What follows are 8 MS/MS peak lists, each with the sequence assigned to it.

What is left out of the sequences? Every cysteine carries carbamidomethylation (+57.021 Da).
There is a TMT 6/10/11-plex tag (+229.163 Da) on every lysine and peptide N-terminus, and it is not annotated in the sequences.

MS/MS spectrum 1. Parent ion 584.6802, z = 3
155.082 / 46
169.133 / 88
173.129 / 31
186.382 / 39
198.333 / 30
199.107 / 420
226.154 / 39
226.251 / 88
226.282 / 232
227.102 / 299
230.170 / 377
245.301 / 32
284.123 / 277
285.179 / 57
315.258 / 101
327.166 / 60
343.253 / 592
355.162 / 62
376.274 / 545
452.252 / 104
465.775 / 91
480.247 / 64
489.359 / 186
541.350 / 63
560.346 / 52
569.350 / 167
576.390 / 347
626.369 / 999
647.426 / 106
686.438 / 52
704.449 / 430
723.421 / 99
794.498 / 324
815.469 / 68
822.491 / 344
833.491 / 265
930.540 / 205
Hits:
#1 LPEGPVPEGASLK, 0.99
Molecular formula: C74[13C]8H136N16[15N]2O23 | Protein match: Protein AHNAK2 (AHNAK2, Q8IVF2) | Observed mass: 1751.019 Da | Stretches of unproven order: P2-E3
Fragment matches:
  155.082 internal GP
  199.107 internal PE-CO
  227.102 internal PE
  230.170 tag ion
  284.123 internal PEG
  315.258 a1
  343.253 b1
  355.162 internal PEGA
  376.274 y1
  465.775 y7(2+)
  480.247 internal PEGPV
  489.359 y2
  541.350 a3
  569.350 b3
  576.390 y3
  626.369 b4
  647.426 y4
  686.438 y5-H2O
  704.449 y5
  723.421 b5
  794.498 a6
  822.491 b6
  833.491 y6
  930.540 y7

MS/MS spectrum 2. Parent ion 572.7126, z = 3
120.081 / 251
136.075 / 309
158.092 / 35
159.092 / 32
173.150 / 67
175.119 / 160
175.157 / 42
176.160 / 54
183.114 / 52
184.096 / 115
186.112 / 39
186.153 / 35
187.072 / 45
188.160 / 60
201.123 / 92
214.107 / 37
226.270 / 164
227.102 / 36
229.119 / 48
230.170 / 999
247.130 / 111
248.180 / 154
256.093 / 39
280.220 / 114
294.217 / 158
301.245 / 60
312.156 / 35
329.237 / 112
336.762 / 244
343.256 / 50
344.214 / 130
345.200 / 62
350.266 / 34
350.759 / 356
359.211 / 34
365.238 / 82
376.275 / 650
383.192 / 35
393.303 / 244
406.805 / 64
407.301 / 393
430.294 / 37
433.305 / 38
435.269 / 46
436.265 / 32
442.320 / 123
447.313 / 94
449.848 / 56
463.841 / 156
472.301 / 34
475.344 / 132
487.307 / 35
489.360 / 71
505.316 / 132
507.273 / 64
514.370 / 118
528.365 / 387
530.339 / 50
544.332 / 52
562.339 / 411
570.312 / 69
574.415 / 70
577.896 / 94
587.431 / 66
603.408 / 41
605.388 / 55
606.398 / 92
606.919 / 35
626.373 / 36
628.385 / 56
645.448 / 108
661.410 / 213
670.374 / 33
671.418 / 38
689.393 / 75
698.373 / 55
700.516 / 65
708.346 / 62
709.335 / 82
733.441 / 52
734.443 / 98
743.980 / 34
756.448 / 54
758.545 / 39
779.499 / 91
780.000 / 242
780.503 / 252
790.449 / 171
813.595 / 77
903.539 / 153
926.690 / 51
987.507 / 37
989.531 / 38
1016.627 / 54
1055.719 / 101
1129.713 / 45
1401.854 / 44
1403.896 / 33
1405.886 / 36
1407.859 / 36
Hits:
#1 KLILEVGEK, 0.99
Molecular formula: C71[13C]12H145N14[15N]3O20 | Protein match: E3 ubiquitin-protein ligase TRIM4 (TRIM4, Q9C037) | Observed mass: 1715.116 Da | Stretches of unproven order: none
Fragment matches:
  230.170 tag ion
  294.217 b1(2+)
  350.759 b2(2+)
  376.275 y1
  407.301 b3(2+)
  463.841 b4(2+)
  487.307 y2-H2O
  505.316 y2
  528.365 b5(2+)
  544.332 y3-H2O
  562.339 y3
  577.896 b6(2+)
  587.431 b1
  606.398 b7(2+)
  661.410 y4
  700.516 b2
  790.449 y5
  813.595 b3
  903.539 y6
  926.690 b4
  1016.627 y7
  1055.719 b5
  1129.713 y8

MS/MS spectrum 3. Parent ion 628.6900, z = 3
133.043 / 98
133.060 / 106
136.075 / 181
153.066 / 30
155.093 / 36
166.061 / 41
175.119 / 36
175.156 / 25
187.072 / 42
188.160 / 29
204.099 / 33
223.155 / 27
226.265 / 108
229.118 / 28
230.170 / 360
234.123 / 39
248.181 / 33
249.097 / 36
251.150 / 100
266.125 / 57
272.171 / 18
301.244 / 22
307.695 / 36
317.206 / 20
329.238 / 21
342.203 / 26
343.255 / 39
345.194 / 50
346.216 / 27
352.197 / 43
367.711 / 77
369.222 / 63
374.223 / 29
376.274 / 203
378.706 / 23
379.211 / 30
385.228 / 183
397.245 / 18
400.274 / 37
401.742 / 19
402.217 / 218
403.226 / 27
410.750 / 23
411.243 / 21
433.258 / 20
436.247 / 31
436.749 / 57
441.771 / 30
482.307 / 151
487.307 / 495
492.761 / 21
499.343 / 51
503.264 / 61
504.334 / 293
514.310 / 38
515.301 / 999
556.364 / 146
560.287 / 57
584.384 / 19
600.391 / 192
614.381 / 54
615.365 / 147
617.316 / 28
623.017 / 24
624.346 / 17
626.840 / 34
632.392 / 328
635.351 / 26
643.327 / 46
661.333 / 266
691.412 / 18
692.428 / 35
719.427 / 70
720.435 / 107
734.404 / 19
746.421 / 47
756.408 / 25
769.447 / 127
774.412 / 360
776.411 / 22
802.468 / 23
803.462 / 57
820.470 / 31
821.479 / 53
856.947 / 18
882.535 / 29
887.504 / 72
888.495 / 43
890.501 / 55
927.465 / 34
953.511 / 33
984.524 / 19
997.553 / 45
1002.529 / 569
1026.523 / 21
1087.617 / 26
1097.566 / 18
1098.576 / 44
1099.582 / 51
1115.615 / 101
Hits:
#1 SGEGTLLDLHQQK, 0.99
Molecular formula: C76[13C]8H140N20[15N]2O26 | Protein match: Centrosomal protein of 131 kDa (CEP131, Q9UPN4) | Observed mass: 1883.048 Da | Stretches of unproven order: none
Fragment matches:
  187.072 internal GE
  223.155 internal LH-CO
  229.118 internal LD
  230.170 tag ion
  251.150 internal LH
  266.125 internal HQ
  317.206 b1
  342.203 internal LLD
  374.223 b2
  376.274 y1
  379.211 internal LHQ
  385.228 y4(2+)
  433.258 y5-NH3(2+)
  441.771 y5(2+)
  487.307 y2-NH3
  503.264 b3
  504.334 y2
  560.287 b4
  614.381 y3-H2O
  615.365 y3-NH3
  623.017 p-NH3(3+)
  626.840 b10(2+)
  632.392 y3
  643.327 b5-H2O
  661.333 b5
  746.421 a6
  756.408 b6-H2O
  769.447 y4
  774.412 b6
  882.535 y5
  887.504 b7
  984.524 b8-H2O
  997.553 y6
  1002.529 b8
  1087.617 a9
  1115.615 b9

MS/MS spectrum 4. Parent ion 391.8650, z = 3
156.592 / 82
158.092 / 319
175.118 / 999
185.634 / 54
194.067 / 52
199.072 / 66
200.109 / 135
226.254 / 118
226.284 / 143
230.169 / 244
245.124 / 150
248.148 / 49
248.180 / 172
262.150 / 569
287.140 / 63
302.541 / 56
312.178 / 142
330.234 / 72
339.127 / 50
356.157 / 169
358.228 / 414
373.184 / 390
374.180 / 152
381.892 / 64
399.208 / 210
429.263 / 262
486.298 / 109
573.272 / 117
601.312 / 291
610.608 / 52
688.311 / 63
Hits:
#1 QAGDSSSHR, 0.99
Molecular formula: C43[13C]4H77N16[15N]O18 | Protein match: Sperm-associated antigen 1 (SPAG1, Q07617) | Observed mass: 1172.573 Da | Stretches of unproven order: G3-D4
Fragment matches:
  156.592 y2(2+)
  158.092 y1-NH3
  175.118 y1
  200.109 y3(2+)
  230.169 tag ion
  287.140 y5(2+)
  312.178 y2
  330.234 a1
  358.228 b1
  399.208 y3
  429.263 b2
  573.272 y5
  601.312 b4

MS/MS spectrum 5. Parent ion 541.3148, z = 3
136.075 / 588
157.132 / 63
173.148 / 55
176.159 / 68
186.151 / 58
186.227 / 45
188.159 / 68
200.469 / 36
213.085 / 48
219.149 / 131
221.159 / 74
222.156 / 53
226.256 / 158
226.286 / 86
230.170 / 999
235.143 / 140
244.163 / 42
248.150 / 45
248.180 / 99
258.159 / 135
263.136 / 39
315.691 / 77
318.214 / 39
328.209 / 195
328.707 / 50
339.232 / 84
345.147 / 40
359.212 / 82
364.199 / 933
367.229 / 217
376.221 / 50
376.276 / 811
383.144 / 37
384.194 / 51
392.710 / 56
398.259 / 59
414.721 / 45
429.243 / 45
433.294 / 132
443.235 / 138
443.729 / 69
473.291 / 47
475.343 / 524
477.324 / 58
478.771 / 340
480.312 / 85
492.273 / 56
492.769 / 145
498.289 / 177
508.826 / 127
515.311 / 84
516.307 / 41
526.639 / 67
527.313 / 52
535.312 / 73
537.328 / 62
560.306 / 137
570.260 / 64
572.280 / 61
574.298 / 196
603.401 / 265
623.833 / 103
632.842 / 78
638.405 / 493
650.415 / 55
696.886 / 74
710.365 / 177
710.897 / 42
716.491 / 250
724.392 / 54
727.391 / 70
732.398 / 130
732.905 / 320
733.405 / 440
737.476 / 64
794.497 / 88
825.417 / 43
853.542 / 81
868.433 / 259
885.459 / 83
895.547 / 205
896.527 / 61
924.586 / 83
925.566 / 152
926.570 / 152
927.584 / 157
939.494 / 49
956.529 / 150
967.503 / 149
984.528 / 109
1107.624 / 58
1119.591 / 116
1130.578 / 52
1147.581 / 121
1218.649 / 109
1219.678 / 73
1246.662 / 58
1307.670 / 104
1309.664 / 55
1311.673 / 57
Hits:
#1 ERPDTGVYVK, 0.99
Molecular formula: C67[13C]8H122N16[15N]2O21 | Protein match: Kinesin-like protein KIF3B (KIF3B, O15066) | Observed mass: 1620.923 Da | Stretches of unproven order: P3-D4
Fragment matches:
  136.075 imm(Y)
  213.085 internal PD
  230.170 tag ion
  235.143 internal VY-CO
  258.159 b2(2+)
  263.136 internal VY
  359.212 b1
  364.199 b4(2+)
  376.276 y1
  414.721 b5(2+)
  443.235 b6(2+)
  475.343 y2
  492.769 b7(2+)
  498.289 b2-NH3
  515.311 b2
  535.312 p-H2O(3+)
  574.298 b8(2+)
  623.833 b9(2+)
  638.405 y3
  710.365 b4-NH3
  727.391 b4
  737.476 y4
  794.497 y5
  868.433 b6-NH3
  885.459 b6
  895.547 y6
  956.529 a7
  967.503 b7-NH3
  984.528 b7
  1107.624 y8
  1119.591 a8
  1130.578 b8-NH3
  1147.581 b8
  1246.662 b9

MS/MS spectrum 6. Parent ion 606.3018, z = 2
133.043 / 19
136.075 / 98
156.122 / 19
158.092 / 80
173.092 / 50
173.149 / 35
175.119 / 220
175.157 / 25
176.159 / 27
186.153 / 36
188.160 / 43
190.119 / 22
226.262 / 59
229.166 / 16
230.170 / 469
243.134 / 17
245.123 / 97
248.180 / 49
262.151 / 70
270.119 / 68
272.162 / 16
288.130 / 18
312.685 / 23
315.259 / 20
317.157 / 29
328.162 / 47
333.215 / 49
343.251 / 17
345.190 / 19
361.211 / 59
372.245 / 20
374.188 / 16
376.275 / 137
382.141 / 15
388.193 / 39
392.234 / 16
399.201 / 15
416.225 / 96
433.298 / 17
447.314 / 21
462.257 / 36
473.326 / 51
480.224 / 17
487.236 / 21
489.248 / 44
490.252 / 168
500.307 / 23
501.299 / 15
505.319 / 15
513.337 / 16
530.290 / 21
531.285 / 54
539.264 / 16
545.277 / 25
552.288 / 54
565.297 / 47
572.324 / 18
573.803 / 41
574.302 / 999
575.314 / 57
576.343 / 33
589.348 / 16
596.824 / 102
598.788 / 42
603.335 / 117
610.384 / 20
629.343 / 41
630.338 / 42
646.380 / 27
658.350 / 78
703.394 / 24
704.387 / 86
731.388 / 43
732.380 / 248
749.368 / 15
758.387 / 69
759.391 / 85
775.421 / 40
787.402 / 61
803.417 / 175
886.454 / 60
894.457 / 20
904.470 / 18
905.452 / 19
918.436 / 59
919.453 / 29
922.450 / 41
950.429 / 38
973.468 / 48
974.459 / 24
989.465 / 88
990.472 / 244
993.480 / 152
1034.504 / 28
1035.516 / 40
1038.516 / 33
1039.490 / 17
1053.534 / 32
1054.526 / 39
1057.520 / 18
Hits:
#1 MELEAM(+15.99)SR, 0.99
Molecular formula: C46[13C]4H87N12[15N]O17S2 | Protein match: Dolichyl-diphosphooligosaccharide--protein glycosyltransferase subunit TMEM258 (TMEM258, P61165) | Observed mass: 1210.589 Da | Stretches of unproven order: none
Fragment matches:
  158.092 y1-NH3
  175.119 y1
  230.170 tag ion
  245.123 y2-NH3
  262.151 y2
  333.215 a1
  345.190 y3-CH4SO
  361.211 b1
  416.225 y4-CH4SO
  462.257 a2
  480.224 y4
  490.252 b2
  574.302 p-CH4SO(2+)
  603.335 b3
  658.350 y6-CH4SO
  704.387 a4
  732.380 b4
  775.421 a5
  803.417 b5
  886.454 b6-CH4SO

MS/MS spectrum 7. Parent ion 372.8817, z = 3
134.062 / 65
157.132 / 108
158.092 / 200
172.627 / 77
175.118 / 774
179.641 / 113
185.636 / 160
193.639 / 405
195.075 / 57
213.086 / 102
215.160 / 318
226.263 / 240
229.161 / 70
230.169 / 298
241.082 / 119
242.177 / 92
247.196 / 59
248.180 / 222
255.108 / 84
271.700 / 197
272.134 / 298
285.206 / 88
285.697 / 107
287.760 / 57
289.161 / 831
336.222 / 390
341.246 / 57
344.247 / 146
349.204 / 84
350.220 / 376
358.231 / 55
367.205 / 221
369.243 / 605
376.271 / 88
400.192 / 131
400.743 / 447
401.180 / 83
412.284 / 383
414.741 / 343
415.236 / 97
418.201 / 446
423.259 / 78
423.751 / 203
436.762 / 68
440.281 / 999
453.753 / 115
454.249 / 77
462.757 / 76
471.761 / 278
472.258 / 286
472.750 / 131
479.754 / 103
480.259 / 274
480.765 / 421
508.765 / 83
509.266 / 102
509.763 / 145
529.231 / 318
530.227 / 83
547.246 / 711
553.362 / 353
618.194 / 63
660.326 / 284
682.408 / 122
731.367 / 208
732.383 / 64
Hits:
#1 RALEENR, 0.99
Molecular formula: C43[13C]4H82N15[15N]O15 | Protein match: U3 small nucleolar ribonucleoprotein protein IMP4 (IMP4, Q96G21) | Observed mass: 1115.623 Da | Stretches of unproven order: none
Fragment matches:
  158.092 y1-NH3
  175.118 y1
  193.639 b1(2+)
  230.169 tag ion
  272.134 y2-NH3
  285.697 b3(2+)
  289.161 y2
  350.220 b4(2+)
  367.205 p-NH3(3+)
  400.192 y3-H2O
  401.180 y3-NH3
  414.741 b5(2+)
  418.201 y3
  440.281 b2-NH3
  462.757 b6-H2O(2+)
  471.761 b6(2+)
  472.258 b6(2+) 13C
  529.231 y4-H2O
  547.246 y4
  553.362 b3-NH3
  660.326 y5
  682.408 b4-NH3
  731.367 y6

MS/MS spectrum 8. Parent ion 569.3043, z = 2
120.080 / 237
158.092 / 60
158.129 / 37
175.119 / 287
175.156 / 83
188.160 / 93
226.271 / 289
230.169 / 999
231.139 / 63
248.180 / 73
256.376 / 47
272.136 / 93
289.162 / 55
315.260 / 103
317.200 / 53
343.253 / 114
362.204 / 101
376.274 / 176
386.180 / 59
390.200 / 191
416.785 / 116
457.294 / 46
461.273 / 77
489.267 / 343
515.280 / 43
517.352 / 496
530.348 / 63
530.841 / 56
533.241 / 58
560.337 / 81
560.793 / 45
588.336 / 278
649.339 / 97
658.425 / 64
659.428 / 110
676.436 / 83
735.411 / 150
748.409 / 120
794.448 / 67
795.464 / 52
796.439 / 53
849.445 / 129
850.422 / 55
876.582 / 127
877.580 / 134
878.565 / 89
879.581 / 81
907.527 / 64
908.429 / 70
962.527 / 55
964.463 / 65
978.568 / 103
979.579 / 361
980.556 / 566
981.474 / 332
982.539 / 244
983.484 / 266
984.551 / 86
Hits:
#1 CVVFNNR, 0.99
Molecular formula: C46[13C]4H81N14[15N]O13S | Protein match: Phospholipase ABHD3 (ABHD3, Q8WU67) | Observed mass: 1136.594 Da | Stretches of unproven order: none
Fragment matches:
  120.080 imm(F)
  158.092 y1-NH3
  175.119 y1
  230.169 tag ion
  272.136 y2-NH3
  289.162 y2
  362.204 a1
  386.180 y3-NH3
  390.200 b1
  461.273 a2
  489.267 b2
  533.241 y4-NH3
  560.337 a3
  560.793 p-NH3(2+)
  588.336 b3
  649.339 y5
  735.411 b4
  748.409 y6
  849.445 b5

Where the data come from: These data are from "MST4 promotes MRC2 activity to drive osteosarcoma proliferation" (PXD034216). Origin (species): Homo sapiens. Experimental condition: strain: SaOS-2; material: osteosarcoma cells; tmt mix: MST4 overexpression and empty vector control, three replicates each. Proteolysis: trypsin. The spectra come from Orbitrap Fusion, and fragmentation was by HCD.